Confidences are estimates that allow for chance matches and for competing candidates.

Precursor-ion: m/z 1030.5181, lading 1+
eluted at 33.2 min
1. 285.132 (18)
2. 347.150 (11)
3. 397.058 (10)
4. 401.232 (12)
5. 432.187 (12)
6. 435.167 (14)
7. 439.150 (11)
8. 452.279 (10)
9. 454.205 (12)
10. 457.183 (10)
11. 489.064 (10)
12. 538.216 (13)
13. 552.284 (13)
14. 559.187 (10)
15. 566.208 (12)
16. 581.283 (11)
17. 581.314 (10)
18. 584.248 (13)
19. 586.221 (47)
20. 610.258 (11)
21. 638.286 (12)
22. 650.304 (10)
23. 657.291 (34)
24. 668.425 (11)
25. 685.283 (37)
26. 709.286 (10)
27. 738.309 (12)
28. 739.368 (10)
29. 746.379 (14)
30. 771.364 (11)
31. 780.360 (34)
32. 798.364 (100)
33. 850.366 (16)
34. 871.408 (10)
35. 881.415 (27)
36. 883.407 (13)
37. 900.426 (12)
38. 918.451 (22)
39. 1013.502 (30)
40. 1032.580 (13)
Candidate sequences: {"FHEGDVITL": 0.99}
Molecular formula: C47H71N11O15 | Monoisotopic mass: 1029.5131 Da | Precursor error: -2.2 ppm | Cleavages seen: 4 of 8 | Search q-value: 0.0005
Assigned peaks:
  798.36 b7
  586.22 b5
  685.28 b6
  780.36 b7-H2O
  657.29 a6
  881.42 b8-H2O
  285.13 b2
  746.38 y7
  439.15 internal-HEGD

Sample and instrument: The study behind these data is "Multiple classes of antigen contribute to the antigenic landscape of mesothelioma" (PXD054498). The sample analysed here came from Homo sapiens. Recorded for this sample: material: pleural effusion cells; clinical group: epithelioid malignant pleural mesothelioma; extract: HLA class I peptides (W6/32 immunoprecipitation). Proteolytic digestion was not part of the sample preparation. The mass spectrometer used for acquisition was Bruker Daltonics timsTOF series.